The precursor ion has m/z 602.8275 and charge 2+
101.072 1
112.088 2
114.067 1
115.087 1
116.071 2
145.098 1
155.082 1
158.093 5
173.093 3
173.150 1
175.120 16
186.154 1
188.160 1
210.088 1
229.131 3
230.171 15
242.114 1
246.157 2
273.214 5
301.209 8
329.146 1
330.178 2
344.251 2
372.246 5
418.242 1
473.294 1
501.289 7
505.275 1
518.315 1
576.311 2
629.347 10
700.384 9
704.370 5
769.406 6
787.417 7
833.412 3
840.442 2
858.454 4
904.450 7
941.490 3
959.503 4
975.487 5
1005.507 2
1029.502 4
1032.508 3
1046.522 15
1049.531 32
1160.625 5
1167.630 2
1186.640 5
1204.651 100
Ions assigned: y1 +R = 175.12 | y2 +A = 246.16 | y4 +AT = 418.24 | y5 +S = 505.28 | y6 +A = 576.31 | y7 +Q = 704.37 | y8 +Q[Deamidated] = 833.41 | y9 +A = 904.45 | b1 +[TMT6plex]-A = 301.21 | b2 +A = 372.25 | b3 +Q[Deamidated] = 501.29 | b4 +Q = 629.35 | b5 +A = 700.38 | b6 +S = 787.42 | b7 +A = 858.45 | b8 +T = 959.50 | y1-NH3 = 158.09 | y2-NH3 = 229.13 | y3-NH3 = 330.18 | b6-H2O = 769.41 | b7-H2O = 840.44 | b8-H2O = 941.49 | a1 = 273.21 | a2 = 344.25 | a3 = 473.29 | p = 1204.65 | internal-AQ[Deamidated]Q = 329.15 | Imm-Q = 101.07 | Imm-R-NH3 = 112.09 | intact tag = 230.17
Leading candidate: [TMT6plex]-AAQ[Deamidated]QASATAR (confidence 99%)
Monoisotopic mass: 1203.6411 Da | Mass error: -0.5 ppm | Bond coverage: 9 of 9 | From protein: Phasin (phaP1, Q0KBV4) | Protein positions: 173-182 | Neutral mass: 1203.640 Da | Order not fixed by the main ion series: none

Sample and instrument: The material is from Cupriavidus necator H16. Experimental condition: strain: H16; material: cells. For digestion, trypsin was used. MS used: Q Exactive. Multiply charged fragments may be listed at their singly charged m/z, since the data were charge-deconvoluted.